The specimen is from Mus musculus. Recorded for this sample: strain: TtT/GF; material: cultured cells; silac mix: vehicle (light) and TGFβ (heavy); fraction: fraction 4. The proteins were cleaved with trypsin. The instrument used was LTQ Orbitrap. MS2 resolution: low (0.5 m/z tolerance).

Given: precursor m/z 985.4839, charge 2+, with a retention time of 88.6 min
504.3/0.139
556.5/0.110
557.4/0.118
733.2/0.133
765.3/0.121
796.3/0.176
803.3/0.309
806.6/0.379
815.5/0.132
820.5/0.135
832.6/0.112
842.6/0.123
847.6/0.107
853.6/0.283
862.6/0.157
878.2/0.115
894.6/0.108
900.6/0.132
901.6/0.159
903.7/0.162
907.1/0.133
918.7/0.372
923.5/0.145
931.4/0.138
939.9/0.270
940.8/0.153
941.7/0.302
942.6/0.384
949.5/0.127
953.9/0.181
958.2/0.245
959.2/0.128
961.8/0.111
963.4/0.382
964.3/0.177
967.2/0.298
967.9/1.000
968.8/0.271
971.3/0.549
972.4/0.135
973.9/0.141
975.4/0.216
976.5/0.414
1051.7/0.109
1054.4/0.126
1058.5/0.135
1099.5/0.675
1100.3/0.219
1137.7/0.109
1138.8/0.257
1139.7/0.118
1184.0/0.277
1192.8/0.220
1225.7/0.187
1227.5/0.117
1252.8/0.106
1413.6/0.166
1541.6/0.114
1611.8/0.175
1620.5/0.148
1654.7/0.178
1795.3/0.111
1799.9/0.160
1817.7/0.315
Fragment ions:
y4: 557.4
y10: 1252.8
y13: 1611.8
y13^2: 806.6
b12: 1413.6
b13: 1541.6
b14: 1654.7
b15: 1817.7
b15-H2O: 1799.9
a7: 803.3
Top candidate: NMLTEELYGNTFQLYK(+6) - almost certain
PTMs: a heavy SILAC label on K16
Theoretical neutral mass: 1968.9598 Da
Error: -3.3 ppm
Bonds covered: 6 of 15
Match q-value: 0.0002
Precursor neutral mass: 1968.953 Da